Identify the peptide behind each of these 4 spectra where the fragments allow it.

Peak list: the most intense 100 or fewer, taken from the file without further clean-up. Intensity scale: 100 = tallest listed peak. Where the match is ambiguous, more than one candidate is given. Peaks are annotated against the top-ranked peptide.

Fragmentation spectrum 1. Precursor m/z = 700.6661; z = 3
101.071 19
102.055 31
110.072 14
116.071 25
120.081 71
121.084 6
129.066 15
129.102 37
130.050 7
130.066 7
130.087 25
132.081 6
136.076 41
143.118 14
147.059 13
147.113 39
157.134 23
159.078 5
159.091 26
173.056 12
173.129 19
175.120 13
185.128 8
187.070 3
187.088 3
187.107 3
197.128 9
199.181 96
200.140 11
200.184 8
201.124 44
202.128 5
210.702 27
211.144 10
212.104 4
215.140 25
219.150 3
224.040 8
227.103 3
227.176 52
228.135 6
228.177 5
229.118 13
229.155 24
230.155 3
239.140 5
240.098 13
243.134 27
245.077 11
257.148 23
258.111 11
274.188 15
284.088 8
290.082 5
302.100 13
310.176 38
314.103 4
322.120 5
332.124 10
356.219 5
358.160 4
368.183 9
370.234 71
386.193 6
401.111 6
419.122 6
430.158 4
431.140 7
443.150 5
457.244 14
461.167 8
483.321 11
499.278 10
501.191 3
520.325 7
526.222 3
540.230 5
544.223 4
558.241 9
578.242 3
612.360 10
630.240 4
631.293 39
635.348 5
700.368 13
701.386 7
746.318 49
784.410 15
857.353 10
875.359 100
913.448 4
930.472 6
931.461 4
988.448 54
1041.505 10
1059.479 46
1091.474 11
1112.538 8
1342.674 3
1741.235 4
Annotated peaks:
147.113: y1 +K
310.176: y2 +Y
457.244: y3 +F
631.293: y4 +C[+71.0371]
746.318: y5 +D
875.359: y6 +E
988.448: y7 +L
1059.479: y8 +A
227.176: b2 +LI
370.234: b3 +E[+14.0157]
483.321: b4 +L
612.360: b5 +E
784.410: b7 +GD
913.448: b8 +E
1041.505: b9 +Q
1112.538: b10 +A
129.102: y1-H2O
130.087: y1-NH3
857.353: y6-H2O
199.181: a2
157.134: internal AL-CO
159.078: internal EG-CO
173.056: internal GD
185.128: internal AL
187.070: internal EG
215.140: internal LE-CO
229.155: internal IE[+14.0157]-CO
239.140: internal IE[+14.0157]-H2O
243.134: internal LE
245.077: internal DE
257.148: internal IE[+14.0157]
284.088: internal EGD-H2O
290.082: internal DC[+71.0371]
302.100: internal EGD
322.120: internal C[+71.0371]F
358.160: internal LED
368.183: internal E[+14.0157]LE-H2O
386.193: internal E[+14.0157]LE
401.111: internal EDC[+71.0371]-H2O
419.122: internal EDC[+71.0371]
430.158: internal GDEQ
431.140: internal EGDE
499.278: internal IE[+14.0157]LE
101.071: imm(Q)
102.055: imm(E)
120.081: imm(F)
136.076: imm(Y)
121.084: imm(F) isotope
200.184: a2 isotope
228.177: b2 isotope
Rank 1: LIE[+14.0157]LEGDEQALEDC[+71.0371]FYK
P(correct): 40%
Other possibilities: something else (confidence 60%)

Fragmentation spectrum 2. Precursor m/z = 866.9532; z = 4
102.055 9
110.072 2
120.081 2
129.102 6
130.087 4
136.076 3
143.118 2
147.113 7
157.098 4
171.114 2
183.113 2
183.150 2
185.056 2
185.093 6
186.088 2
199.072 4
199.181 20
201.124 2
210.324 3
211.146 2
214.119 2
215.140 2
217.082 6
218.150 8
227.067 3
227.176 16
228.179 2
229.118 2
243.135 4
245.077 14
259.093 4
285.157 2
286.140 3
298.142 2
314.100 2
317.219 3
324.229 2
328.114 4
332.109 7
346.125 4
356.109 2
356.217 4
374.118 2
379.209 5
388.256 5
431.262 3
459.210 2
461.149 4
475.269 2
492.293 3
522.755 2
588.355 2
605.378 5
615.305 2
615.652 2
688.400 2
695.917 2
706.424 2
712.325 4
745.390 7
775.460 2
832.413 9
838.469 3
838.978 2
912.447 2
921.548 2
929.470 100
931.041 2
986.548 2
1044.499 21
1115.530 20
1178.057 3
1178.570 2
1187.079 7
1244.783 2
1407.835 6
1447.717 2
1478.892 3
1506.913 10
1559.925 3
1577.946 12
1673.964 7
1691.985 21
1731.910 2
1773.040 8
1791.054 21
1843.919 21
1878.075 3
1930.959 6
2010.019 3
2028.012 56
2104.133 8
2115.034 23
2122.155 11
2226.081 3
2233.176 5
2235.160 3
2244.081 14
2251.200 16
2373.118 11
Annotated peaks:
147.113: y1 +K
218.150: y2 +A
317.219: y3 +V
431.262: y4 +N
745.390: y7 +GNE[Methyl]
832.413: y8 +S
929.470: y9 +P
1044.499: y10 +D
522.755: y10++
1115.530: y11 +A
379.209: b3 +QLH
492.293: b4 +L
605.378: b5 +L
706.424: b6 +T
921.548: b8 +SK
1244.783: b11 +PIL
1407.835: b12 +Y
1506.913: b13 +V
1577.946: b14 +A
1691.985: b15 +N
1791.054: b16 +V
1878.075: b17 +S
2122.155: b19 +ED
2251.200: b20 +E
129.102: y1-H2O
130.087: y1-NH3
201.124: y2-NH3
912.447: y9-NH3
475.269: b4-NH3
588.355: b5-NH3
1559.925: b14-H2O
1673.964: b15-H2O
1773.040: b16-H2O
931.041: b17-NH3++
2104.133: b19-H2O
2233.176: b20-H2O
143.118: internal VA-CO
157.098: internal PS-CO
171.114: internal VA
183.150: internal PI-CO
185.093: internal PS
186.088: internal AN
199.072: internal SE-H2O
199.181: internal LL-CO
211.146: internal PI
214.119: internal NV
215.140: internal LT
217.082: internal SE
227.067: internal ED-H2O
227.176: internal LL
229.118: internal EV
245.077: internal ED
285.157: internal VAN
286.140: internal VAD
314.100: internal SED-H2O
324.229: internal PIL
332.109: internal SED
356.109: internal EDE-H2O
374.118: internal EDE
461.149: internal SEDE
102.055: imm(E)
110.072: imm(H)
136.076: imm(Y)
228.179: internal LL isotope
Rank 1: QLHLLTSKPILYVANVSEDEVADPSGNE[Methyl]NVAK
P(correct): 90%
Other possibilities: nothing close
Mods: methylation on E28 | Error: +0.1 ppm | Source protein: Ribosome-binding ATPase YchF (ychF, P37518) | Organism: Bacillus subtilis

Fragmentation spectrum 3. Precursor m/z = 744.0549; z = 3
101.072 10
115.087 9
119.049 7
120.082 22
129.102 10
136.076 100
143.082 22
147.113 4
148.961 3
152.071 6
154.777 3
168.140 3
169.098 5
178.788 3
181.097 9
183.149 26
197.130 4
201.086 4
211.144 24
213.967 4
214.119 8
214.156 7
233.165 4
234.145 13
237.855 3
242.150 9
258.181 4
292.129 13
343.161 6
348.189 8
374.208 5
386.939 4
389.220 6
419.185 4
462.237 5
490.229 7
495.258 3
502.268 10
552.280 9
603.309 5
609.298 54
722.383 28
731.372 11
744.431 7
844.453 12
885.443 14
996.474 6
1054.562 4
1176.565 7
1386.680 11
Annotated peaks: nothing assigned
Rank 1: none found

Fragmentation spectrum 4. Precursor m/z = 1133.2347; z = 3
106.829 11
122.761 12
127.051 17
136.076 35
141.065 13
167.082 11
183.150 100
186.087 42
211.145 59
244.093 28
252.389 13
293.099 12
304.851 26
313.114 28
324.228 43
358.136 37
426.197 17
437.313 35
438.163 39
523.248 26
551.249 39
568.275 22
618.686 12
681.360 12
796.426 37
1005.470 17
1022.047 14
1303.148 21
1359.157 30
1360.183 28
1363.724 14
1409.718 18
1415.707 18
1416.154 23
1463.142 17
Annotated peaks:
796.426: y6
1359.157: y25++
1415.707: y26++ +L
244.093: b3 +GDA
358.136: b4 +N
568.275: b6 +PI
681.360: b7 +L
438.163: b5-NH3
551.249: b6-NH3
324.228: internal PIL
437.313: internal PILL
136.076: imm(Y)
Rank 1: GDANPILLIDEDDVTAGHAASVGRVDPIQLYY
P(correct): 60%
Other possibilities: something else (confidence 40%)

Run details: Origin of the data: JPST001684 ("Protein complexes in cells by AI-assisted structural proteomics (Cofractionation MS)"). This sample is of Bacillus subtilis subsp. subtilis str. 168 origin. Digestion enzyme: trypsin. Spectra were acquired on Q Exactive.